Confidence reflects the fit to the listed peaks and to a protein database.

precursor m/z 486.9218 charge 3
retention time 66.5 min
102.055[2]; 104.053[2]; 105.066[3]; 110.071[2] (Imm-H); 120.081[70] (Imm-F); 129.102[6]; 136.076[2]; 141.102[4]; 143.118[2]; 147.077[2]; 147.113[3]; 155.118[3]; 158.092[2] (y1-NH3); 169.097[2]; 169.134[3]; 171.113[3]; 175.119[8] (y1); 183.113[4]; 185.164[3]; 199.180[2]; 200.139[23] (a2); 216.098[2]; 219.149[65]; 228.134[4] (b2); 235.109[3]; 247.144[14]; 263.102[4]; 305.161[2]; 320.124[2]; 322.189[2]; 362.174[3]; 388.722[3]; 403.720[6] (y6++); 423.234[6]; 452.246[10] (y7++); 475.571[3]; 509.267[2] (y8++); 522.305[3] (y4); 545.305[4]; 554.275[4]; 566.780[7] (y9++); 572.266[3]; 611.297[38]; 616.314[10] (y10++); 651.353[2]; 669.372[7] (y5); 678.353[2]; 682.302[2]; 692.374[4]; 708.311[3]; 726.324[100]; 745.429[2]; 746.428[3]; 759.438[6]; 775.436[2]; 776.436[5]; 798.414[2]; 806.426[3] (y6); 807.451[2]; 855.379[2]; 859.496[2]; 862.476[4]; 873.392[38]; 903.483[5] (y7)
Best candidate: NIVDNPHFTFVR [probable]
Mods: none
Molecular formula: C67H99N19O18
Error: +1.4 ppm
Bond coverage: 8 of 11
Observed mass: 1457.744 Da
Probable second peptide in the scan: VFDGMTFR, 2+, precursor 486.73. Ions: b2 247.144, y2 322.189, y3 423.234, y4 554.275, y5 611.297, y6 726.324, y7 873.392

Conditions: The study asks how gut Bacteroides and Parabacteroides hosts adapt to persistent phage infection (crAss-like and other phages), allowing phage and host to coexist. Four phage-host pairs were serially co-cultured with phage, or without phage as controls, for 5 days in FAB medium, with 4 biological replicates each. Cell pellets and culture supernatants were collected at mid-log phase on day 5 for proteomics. The sample was digested using trypsin. For these measurements the instrument was Orbitrap Exploris 480 and fragmentation was done by HCD.